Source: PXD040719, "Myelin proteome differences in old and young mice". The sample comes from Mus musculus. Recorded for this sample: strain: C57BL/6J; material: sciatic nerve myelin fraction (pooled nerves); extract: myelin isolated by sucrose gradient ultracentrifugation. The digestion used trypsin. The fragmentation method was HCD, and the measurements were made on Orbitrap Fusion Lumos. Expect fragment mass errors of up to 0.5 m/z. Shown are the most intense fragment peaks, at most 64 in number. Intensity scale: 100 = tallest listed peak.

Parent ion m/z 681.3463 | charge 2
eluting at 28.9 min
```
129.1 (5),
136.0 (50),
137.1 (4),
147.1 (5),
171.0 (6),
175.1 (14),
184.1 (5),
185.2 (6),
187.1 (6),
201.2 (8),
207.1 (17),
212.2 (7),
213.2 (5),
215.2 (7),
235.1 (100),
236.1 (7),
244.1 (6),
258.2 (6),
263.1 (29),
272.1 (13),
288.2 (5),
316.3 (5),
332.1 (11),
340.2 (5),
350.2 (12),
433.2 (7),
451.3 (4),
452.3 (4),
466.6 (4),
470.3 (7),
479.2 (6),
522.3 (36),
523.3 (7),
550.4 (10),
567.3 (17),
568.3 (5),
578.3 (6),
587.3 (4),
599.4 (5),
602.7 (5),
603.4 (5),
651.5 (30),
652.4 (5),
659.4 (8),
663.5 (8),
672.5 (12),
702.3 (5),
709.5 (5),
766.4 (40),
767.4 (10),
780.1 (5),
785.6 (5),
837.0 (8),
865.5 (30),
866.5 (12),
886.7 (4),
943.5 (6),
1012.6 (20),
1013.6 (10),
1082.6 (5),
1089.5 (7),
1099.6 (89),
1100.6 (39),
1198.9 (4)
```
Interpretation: YVSFVDEPHIR
Match confidence: 99%
PTMs: none
Calculated mass: 1360.6776 Da
Cleavages seen: 8 of 10
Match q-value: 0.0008
Source protein: P2X purinoceptor 7 (P2rx7, Q9Z1M0)
Residues: 400-410
Order taken from the database: Y1-V2, P8-H9
Annotated peaks: {"y1": 175.1, "y2": 288.2, "y4": 522.3, "y5": 651.5, "y6": 766.4, "y7": 865.5, "y7(2+)": 433.2, "y8": 1012.6, "y9": 1099.6, "y9(2+)": 550.4, "b2": 263.1, "b3": 350.2, "y9-NH3": 1082.6, "b3-H2O": 332.1, "b4-H2O": 479.2, "b5-H2O": 578.3, "a2": 235.1, "prec-H2O(2+)": 672.5, "y4 M+1": 523.3, "y5 M+1": 652.4, "y6 M+1": 767.4, "y7 M+1": 866.5, "y8 M+1": 1013.6, "y9 M+1": 1100.6}